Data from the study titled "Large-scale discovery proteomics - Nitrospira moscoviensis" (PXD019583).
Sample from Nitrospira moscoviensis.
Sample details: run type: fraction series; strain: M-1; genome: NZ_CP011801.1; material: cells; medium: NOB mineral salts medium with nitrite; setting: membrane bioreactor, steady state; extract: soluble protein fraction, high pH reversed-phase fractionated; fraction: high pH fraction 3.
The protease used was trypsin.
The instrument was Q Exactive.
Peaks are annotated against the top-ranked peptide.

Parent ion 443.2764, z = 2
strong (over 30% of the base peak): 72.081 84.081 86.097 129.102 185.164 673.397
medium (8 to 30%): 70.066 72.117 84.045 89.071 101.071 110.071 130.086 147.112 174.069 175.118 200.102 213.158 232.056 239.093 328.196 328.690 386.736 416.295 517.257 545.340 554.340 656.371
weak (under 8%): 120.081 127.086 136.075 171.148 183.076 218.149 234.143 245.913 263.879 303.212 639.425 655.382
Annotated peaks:
y1 +R: 175.118
y2 +K: 303.212
y3 +L: 416.295
y4 +E: 545.340
y5 +Q: 673.397
y6²⁺ +V: 386.736
b2 +LV: 213.158
y5-H2O: 655.382
y5-NH3: 656.371
y5-H2O²⁺: 328.196
y5-NH3²⁺: 328.690
a2: 185.164
immonium V: 72.081
immonium E-H2O: 84.045
immonium K-NH3: 84.081
immonium L/I: 86.097
immonium Q: 101.071
Hits: {"LVQELKR": "very strong, 99%"}
Formula: C39H72N12O11; Theoretical neutral mass: 884.5444 Da; Mass error: -6.9 ppm; Bonds covered: 6 of 6; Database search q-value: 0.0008; Source protein: Putative Cell division protein ZapB (NITMOv2_4173, A0A0K2GHV9); Position in protein: 19-25; Organism: Nitrospira moscoviensis; Neutral mass: 884.538 Da; Residues whose order the peaks leave open: none